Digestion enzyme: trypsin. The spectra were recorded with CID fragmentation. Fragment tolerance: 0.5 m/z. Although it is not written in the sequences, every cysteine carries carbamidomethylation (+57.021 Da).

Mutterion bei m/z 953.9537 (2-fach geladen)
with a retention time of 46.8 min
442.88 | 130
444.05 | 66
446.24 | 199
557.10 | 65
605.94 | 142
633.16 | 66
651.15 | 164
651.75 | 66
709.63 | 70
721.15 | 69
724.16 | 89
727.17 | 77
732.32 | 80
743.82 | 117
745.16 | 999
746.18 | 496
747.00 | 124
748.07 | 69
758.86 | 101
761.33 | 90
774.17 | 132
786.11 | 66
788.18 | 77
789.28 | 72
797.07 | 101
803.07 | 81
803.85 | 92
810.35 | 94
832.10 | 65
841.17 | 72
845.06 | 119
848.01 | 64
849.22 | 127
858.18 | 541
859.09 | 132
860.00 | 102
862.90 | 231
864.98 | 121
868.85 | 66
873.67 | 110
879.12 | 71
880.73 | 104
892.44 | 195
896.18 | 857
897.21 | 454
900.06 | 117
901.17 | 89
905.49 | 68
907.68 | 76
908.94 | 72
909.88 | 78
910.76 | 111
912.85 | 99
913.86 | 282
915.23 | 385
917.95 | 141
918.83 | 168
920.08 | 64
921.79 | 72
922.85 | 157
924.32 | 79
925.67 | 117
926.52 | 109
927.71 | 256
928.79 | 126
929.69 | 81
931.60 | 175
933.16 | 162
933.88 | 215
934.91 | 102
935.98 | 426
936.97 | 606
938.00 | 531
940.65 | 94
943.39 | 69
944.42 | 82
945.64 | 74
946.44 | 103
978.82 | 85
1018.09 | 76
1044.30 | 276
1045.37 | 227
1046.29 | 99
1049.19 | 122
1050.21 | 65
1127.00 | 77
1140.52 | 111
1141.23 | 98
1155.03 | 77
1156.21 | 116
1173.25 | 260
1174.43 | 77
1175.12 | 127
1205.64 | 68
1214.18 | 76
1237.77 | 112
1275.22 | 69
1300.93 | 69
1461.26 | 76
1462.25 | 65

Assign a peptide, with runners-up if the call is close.
(pyro)-QSDEYKESVLPSDVTAR
Estimated probability: 95%

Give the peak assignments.
745.16 y7; 858.18 y8; 746.18 y7 isotope; 1044.30 y10; 1173.25 y11; 1045.37 y10 isotope; 446.24 y4; 651.15 y12^2+; 933.16 b8-NH3; 605.94 b5; 859.09 y8 isotope; 442.88 b4; 1049.19 b9; 845.06 b7-H2O; 727.17 y7-H2O; 1174.43 y11 isotope; 1461.26 b13; 841.17 y8-NH3; 1462.25 b13 isotope; 1050.21 b9 isotope

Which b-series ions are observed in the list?
b4, b5, b9 and b13.

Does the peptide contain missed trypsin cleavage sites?
The chain stayed uncut after K6, which makes 1.

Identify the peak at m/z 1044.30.
You are looking at y10 at m/z 1044.30, which corresponds to the last 10 residues (SVLPSDVTAR), charge 1+.

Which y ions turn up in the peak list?
y4, y7, y8, y10, y11 and y12.